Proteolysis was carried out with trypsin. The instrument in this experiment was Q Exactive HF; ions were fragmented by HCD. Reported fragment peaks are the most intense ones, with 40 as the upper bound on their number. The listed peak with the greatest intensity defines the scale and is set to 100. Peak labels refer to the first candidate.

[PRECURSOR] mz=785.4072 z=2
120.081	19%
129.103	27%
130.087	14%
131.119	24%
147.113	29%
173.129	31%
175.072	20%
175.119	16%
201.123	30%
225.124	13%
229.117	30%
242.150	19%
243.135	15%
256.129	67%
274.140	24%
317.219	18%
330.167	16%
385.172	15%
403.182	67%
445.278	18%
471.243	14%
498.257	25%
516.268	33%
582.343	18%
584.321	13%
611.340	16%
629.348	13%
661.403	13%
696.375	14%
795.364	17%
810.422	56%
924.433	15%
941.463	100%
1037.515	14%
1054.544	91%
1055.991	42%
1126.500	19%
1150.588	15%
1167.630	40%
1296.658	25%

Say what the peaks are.
129.103 is y1-H2O+, 130.087 is y1-NH3+, 147.113 is y1+, 175.072 is b2+, 201.123 is int. VE-CO, 225.124 is int. EL-H2O, 229.117 is int. VE, 243.135 is int. EL, 256.129 is b3-H2O+, 274.140 is b3+, 317.219 is y3+, 385.172 is b4-H2O+, 403.182 is b4+, 445.278 is y4+, 498.257 is b5-H2O+, 516.268 is b5+, 582.343 is y5+, 584.321 is y10++, 611.340 is b6-H2O+, 629.348 is b6+, 696.375 is y6+, 810.422 is y7+, 924.433 is y8-NH3+, 941.463 is y8+, 1037.515 is y9-NH3+, 1054.544 is y9+, 1167.630 is y10+, 1296.658 is y11+

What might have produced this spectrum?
{"SSVELLMNNHQGIK": 0.99}

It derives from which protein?
Spectrin beta chain, non-erythrocytic 1 (SPTBN1, Q01082), residues 1944 to 1957.

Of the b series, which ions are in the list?
b2, b3, b4, b5 and b6.